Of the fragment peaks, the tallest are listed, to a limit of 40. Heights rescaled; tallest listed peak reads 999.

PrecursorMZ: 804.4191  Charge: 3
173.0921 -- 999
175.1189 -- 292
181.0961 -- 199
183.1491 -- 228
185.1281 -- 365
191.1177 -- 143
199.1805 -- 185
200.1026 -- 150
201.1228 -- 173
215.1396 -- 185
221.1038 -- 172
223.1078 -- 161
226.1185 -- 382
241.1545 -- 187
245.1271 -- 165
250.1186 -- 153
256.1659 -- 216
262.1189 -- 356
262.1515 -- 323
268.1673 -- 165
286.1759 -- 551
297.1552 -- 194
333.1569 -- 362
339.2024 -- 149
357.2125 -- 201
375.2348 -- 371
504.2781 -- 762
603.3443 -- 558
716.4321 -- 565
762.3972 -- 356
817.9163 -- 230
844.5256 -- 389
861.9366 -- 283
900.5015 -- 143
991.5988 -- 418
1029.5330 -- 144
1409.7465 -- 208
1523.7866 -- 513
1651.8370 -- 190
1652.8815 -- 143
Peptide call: TALAAFNAQNN(-nh3)GTYFKLVEISR
ID confidence: 0.55
Alternatives: TALAAFNAQN(-nh3)NGTYFKLVEISR (confidence 0.15)
The site of the modification is ambiguous.
Precursor neutral mass: 2410.235 Da
Assignments (top candidate):
  173.0921 b(2)
  175.1189 y(1)
  185.1281 int(AL)
  200.1026 int(AQ)
  201.1228 int(IS)
  245.1271 y(2)-17
  256.1659 int(ALA)
  262.1189 int(FN)
  262.1515 y(2)
  268.1673 b(3)-18
  286.1759 b(3)
  333.1569 int(AFN)
  339.2024 b(4)-18
  357.2125 b(4)
  375.2348 y(3)
  504.2781 y(4)
  603.3443 y(5)
  716.4321 y(6)
  762.3972 y(13)^2
  817.9163 y(14)-17^2
  844.5256 y(7)
  861.9366 y(15)^2
  991.5988 y(8)
  1409.7465 y(12)
  1523.7866 y(13)
  1651.8370 y(14)

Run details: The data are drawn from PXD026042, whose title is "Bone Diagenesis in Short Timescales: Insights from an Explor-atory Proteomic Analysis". Sample source (organism): Rattus rattus. The digestion used trypsin. Mass spectrometer used: Q Exactive HF.